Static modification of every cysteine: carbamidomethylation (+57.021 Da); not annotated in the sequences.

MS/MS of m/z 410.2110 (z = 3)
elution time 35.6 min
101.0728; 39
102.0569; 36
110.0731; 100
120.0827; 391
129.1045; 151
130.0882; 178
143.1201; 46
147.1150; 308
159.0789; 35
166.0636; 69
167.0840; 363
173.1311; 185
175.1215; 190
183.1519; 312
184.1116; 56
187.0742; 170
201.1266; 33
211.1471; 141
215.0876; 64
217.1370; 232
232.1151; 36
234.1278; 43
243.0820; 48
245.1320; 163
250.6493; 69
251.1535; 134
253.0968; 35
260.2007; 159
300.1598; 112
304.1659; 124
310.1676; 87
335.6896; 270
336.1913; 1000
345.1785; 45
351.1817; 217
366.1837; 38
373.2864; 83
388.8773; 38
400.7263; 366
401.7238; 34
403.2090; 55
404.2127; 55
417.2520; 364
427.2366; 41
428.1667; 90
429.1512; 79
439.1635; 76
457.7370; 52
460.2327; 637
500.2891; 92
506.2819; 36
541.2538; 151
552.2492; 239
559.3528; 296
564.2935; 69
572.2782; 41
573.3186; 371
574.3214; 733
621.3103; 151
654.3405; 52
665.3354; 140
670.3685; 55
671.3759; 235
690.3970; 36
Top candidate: IHDADLM[Oxidation]LER
ID confidence: 90%
Modified residues: oxidation on M7; Theoretical neutral mass: 1227.5918 Da; Precursor error: +15.8 ppm; Explained intensity: 15%; Residues the ladder does not order: I1-H2, A4-D5
Assigned peaks: 102.0569 = Imm-E, 110.0731 = Imm-H, 175.1215 = y1, 251.1535 = b2, 304.1659 = y2, 366.1837 = b3, 388.8773 = precursor-CH4SO+++, 417.2520 = y3, 500.2891 = y4-CH4SO, 552.2492 = b5, 564.2935 = y4, 665.3354 = b6
Another precursor seems to contribute: FPLGGNGR, charge 2, m/z 409.23; its peaks: 245.1320 = b2, 403.2090 = y4, 460.2327 = y5, 573.3186 = y6, 670.3685 = y7

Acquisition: Recorded for this sample: material: bacterial cells; medium: meat simulation medium; time: exponential growth phase. Protein cleavage by trypsin. Spectra were recorded on Q Exactive HF-X using HCD fragmentation.